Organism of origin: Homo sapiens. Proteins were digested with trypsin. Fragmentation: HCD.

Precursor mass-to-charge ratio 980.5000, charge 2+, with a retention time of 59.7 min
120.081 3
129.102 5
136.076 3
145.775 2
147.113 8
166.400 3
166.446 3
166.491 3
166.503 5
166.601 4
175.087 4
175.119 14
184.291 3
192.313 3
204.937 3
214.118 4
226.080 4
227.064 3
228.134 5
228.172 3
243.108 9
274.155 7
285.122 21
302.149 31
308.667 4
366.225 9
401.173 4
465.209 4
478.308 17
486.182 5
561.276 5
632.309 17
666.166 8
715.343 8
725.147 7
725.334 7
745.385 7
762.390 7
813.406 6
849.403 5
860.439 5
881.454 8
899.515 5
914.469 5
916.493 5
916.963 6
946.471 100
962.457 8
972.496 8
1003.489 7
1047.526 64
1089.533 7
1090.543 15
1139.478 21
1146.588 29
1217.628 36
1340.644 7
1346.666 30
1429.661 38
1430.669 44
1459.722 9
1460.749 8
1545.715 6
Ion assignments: y1 = 175.119 | y6 = 762.390 | y8 = 946.471 | y9 = 1047.526 | y10 = 1146.588 | y11 = 1217.628 | y12 = 1346.666 | b2 = 214.118 | b8 = 813.406 | y4-NH3 = 561.276 | b7-NH3 = 725.334 | int(NQ) = 243.108 | Imm-F = 120.081
Leading candidate: VNQSALEAVTPSPSFQQR via the M+1 peak (85%); something unlisted (15%)
Mods: none
Chemical formula: C84H135N25O29
Intensity explained: 42%
Backbone bonds with an ion: 8 of 17
Protein match: DCC-interacting protein 13-alpha (APPL1, Q9UKG1)
Taxon: Homo sapiens
Observed mass: 1958.985 Da (M+1 peak)